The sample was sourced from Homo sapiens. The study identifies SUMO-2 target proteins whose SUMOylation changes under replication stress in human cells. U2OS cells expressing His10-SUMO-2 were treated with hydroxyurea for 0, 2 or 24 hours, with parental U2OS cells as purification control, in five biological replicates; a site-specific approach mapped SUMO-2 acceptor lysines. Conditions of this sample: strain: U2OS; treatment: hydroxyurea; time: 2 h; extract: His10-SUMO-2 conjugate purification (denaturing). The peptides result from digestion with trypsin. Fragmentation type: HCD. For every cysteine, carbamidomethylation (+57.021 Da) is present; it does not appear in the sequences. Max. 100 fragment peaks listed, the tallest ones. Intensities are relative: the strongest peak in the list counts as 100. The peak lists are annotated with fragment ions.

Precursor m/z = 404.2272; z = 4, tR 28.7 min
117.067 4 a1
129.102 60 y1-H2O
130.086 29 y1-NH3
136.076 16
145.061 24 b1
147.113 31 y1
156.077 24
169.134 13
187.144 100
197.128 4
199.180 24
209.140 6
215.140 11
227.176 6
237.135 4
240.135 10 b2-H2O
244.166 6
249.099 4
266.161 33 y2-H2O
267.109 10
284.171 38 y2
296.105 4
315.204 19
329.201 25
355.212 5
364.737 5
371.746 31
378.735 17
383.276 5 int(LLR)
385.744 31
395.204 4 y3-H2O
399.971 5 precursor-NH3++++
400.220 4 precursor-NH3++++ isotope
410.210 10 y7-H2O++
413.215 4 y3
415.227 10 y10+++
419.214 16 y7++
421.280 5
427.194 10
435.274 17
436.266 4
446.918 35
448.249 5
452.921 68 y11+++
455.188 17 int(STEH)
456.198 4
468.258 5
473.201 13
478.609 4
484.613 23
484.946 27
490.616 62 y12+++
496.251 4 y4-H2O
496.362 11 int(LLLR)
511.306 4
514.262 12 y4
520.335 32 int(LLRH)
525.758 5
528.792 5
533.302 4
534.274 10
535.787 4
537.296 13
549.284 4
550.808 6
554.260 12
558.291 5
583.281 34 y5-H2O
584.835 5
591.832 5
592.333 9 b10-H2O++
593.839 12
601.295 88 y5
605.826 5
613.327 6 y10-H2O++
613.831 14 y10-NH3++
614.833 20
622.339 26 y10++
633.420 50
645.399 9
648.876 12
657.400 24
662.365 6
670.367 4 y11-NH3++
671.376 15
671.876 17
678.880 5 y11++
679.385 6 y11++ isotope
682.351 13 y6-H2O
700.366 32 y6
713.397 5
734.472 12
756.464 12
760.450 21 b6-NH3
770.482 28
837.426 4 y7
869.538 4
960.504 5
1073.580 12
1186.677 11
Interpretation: [+43.0058]-TLLLRHHVSTEHK
Confidence in the match: 99%
Formula: C70H116N24O20 | Monoisotopic mass: 1612.8798 Da | Error: -0.0 ppm | Cleavages seen: 10 of 12 | Source protein: Zinc finger and BTB domain-containing protein 10 (ZBTB10, Q96DT7) | Organism: Homo sapiens